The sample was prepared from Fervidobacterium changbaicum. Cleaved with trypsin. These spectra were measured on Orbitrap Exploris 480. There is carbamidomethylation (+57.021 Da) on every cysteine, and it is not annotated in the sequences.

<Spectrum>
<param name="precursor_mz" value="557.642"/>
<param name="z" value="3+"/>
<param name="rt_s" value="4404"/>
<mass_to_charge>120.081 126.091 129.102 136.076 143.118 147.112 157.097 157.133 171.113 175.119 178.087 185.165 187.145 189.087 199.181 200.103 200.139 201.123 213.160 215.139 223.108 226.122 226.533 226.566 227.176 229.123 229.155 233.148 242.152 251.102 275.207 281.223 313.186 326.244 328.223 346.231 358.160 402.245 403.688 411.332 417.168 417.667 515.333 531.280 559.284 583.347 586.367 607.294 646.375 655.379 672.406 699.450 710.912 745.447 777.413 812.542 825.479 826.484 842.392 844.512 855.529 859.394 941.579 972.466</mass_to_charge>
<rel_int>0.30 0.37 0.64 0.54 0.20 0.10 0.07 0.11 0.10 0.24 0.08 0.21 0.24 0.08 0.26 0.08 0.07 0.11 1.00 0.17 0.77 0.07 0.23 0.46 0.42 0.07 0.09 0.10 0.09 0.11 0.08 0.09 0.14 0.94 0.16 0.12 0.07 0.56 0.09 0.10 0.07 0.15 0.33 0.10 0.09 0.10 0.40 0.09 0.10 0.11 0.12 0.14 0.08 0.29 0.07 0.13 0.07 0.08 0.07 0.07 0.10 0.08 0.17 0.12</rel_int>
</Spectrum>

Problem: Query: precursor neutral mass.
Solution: 1669.904 Da, from (m/z − 1.00728) × 3.

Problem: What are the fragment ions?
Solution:
175.119,y1
402.245,y4
515.333,y5
586.367,y6
699.450,y7
812.542,y8
941.579,y9
710.912,y13(2+)
251.102,b2
859.394,b7
972.466,b8
223.108,a2
242.152,int(ALG)
136.076,imm. Y

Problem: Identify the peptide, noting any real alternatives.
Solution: SYSTYKELLALGVAR (prob. 99%)

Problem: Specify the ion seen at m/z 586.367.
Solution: m/z 586.367: y6, the last 6 residues (ALGVAR), charge 1+.

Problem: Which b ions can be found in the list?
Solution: b2, b7 and b8.